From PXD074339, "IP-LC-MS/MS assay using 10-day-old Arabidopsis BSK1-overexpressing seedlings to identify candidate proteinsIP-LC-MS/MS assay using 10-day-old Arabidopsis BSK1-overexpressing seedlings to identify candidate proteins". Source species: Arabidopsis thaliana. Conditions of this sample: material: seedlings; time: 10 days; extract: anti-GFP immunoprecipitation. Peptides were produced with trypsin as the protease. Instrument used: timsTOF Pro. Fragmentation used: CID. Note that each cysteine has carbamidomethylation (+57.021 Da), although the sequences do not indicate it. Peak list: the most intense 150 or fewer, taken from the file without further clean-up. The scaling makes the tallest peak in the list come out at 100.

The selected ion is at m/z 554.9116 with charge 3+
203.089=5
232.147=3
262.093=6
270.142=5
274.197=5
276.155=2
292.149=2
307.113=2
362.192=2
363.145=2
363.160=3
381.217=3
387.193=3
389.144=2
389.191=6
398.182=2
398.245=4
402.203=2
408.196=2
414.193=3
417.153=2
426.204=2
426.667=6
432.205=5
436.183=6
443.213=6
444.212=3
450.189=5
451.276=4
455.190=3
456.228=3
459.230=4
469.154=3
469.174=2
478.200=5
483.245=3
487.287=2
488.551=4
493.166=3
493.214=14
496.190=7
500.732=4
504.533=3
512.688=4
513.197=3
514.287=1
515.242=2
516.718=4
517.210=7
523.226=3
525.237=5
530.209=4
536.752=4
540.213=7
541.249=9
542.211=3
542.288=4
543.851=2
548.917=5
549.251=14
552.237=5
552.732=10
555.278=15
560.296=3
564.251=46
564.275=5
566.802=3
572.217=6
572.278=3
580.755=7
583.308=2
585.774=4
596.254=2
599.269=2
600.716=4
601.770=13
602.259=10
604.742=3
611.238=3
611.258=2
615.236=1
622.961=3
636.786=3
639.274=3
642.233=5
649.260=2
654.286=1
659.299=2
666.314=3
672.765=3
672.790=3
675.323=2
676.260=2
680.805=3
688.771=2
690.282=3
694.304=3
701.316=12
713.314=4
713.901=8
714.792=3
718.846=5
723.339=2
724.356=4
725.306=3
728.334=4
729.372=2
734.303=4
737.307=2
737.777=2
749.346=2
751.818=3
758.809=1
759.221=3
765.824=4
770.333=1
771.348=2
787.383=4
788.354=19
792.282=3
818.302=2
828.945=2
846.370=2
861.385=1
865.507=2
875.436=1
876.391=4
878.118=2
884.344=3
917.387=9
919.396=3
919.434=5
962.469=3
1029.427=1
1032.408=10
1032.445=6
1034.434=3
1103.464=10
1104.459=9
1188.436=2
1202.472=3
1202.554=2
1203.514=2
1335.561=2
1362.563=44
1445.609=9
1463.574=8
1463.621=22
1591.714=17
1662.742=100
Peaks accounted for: y2 +EK 276.155 | y4 +GC 493.214 | y5 +A 564.251 | y6 +H 701.316 | y7 +S 788.354 | y8 +E 917.387 | y9 +D 1032.408 | y9++ 516.718 | y10 +A 1103.464 | y10++ 552.237 | y11++ +V 601.770 | y12 +C 1362.563 | y13 +T 1463.621 | y14 +K 1591.714 | b5 560.296 | b11++ 585.774 | b13++ +GC 694.304 | y7-H2O 770.333 | y8-H2O++ 450.189 | y12-H2O++ 672.790 | y13-H2O 1445.609 | b4-H2O 443.213 | b5-H2O 542.288 | b10-H2O++ 541.249 | p-H2O+++ 548.917 | p-NH3+++ 549.251 | p 1662.742 | internal DESH 469.174 | b4-H2O M+1 444.212 | y10 M+1 1104.459
Best match: AKTCVADESHAGCEK
Probability correct: 99%
Formula: C65H107N21O26S2; Precursor error: -0.5 ppm; Bond coverage: 12 of 14; Source protein: Albumin (ALB, P02769); Protein positions: 74-88; Organism: Bos taurus; Peptide ends: one end was not made by the enzyme